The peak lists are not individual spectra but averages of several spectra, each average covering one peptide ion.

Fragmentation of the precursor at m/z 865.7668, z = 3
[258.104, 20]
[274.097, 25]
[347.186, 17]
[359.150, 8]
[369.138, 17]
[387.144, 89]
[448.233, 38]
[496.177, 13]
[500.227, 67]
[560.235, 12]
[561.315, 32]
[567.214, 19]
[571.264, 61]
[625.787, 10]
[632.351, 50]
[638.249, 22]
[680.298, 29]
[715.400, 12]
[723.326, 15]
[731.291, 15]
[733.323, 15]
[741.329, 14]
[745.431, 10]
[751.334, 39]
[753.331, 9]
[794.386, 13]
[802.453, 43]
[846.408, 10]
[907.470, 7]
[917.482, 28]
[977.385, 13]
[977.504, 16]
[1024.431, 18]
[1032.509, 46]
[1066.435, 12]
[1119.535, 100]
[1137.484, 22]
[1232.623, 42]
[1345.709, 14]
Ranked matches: {"[+42.0106]-ASGELAC[+57.0215]TYAALILSDDGIAITAEK": 0.99}
Mods: acetylation on the N-terminus and carbamidomethylation on C7
Formula: C112H183N27O41S
Calculated mass: 2594.2786 Da
Stretches of unproven order: A1-G3, T8-A10, A23-K25
Fragment matches:
* 258.104 = b3
* 274.097 = int SGE
* 347.186 = y3
* 359.150 = a4
* 369.138 = b4-H2O
* 387.144 = b4
* 448.233 = y4
* 496.177 = int AC[+57.0215]TY
* 500.227 = b5
* 561.315 = y5
* 571.264 = b6
* 632.351 = y6
* 731.291 = b7
* 745.431 = y7
* 802.453 = y8
* 917.482 = y9
* 977.385 = b9-H2O
* 1032.509 = y10
* 1066.435 = b10
* 1119.535 = y11
* 1137.484 = b11
* 1232.623 = y12
* 1345.709 = y13

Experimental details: Species: Zea mays. Fragmentation | CID.